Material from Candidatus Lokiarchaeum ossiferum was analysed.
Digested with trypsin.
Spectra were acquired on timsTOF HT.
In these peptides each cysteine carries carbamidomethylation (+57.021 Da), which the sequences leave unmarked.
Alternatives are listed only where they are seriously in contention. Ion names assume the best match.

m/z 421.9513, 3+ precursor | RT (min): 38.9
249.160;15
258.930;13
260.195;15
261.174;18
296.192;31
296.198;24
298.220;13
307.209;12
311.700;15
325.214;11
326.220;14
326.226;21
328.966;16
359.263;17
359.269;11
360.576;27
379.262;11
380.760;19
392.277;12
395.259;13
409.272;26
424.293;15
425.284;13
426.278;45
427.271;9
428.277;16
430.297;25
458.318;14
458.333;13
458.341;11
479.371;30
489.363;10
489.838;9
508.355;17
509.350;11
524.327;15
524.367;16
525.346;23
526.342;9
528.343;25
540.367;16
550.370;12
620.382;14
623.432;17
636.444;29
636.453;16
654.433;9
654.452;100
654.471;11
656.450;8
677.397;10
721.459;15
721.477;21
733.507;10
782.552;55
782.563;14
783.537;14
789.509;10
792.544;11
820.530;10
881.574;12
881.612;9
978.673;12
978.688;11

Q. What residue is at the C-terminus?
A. Lysine, written K.

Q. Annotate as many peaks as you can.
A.
- y2 +LK, 260.195
- y3 +V, 359.263
- y4 +V, 458.333
- y6 +PV, 654.452
- y7 +K, 782.552
- y8 +V, 881.612
- y9 +P, 978.673
- y9^2+, 489.838
- y10^2+ +T, 540.367
- y10^3+, 360.576
- b11-H2O^2+, 550.370
- int PVV, 296.198
- int VKPV, 424.293

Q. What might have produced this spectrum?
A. AITPVKPVVVLK
ID confidence: firm